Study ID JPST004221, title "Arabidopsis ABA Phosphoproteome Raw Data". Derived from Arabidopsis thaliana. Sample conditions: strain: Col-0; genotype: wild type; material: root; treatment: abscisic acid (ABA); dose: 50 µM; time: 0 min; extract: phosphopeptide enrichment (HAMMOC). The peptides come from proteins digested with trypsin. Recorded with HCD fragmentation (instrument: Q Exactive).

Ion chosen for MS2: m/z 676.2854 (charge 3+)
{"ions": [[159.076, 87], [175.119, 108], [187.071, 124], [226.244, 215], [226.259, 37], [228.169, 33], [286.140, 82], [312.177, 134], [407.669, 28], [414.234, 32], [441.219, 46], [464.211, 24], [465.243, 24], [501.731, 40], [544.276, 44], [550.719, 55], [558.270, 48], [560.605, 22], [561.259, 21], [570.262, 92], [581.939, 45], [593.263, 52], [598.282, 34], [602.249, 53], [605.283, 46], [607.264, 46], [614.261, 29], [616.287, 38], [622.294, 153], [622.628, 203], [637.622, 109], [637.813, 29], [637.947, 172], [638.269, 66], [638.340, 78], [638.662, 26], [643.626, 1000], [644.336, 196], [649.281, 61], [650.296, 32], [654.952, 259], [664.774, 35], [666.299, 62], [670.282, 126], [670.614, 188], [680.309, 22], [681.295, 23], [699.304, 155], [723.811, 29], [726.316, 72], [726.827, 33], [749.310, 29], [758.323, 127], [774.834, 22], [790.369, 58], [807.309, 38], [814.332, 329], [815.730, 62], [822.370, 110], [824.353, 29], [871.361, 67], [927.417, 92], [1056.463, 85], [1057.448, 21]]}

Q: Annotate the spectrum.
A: y(1) +R 175.12, y(2) +H 312.18, y(3) +E 441.22, y(4) +E 570.26, y(5) +E 699.30, y(6) +D 814.33, y(6)^2+ 407.67, y(7) +I 927.42, y(7)^2+ 464.21, y(8) +E 1056.46, y(9)^2+ +M(ox) 602.25, y(10)^2+ +K 666.30, y(11)^2+ +D 723.81, y(12)^2+ +S(ph) 807.31, y(13)^2+ +K 871.36, y(14)^3+ +V 614.26, y(15)^3+ +A 637.95, b(2) +DA 187.07, b(3) +V 286.14, b(4) +K 414.23, b(7) +S(ph)DK 824.35, b(9)^2+ +M(ox)E 550.72, b(10)^2+ +I 607.26, b(11)^2+ +D 664.77, y(5)-H2O 681.30, y(12)-H3PO4^2+ 758.32, y(13)-H3PO4^2+ 822.37, b(6)-H3PO4 598.28, b(9)-H3PO4^2+ 501.73, b(10)-H3PO4^2+ 558.27, b(12)-H3PO4^2+ 680.31, a(2) 159.08, parent-H3PO4^3+ 643.63, parent-CH4SO^3+ 654.95, parent-H2O^3+ 670.28, parent-NH3^3+ 670.61, internal VK 228.17

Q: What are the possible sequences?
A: DAVKS(ph)DKM(ox)EIDEEEHR
Certainty: very strong, 99%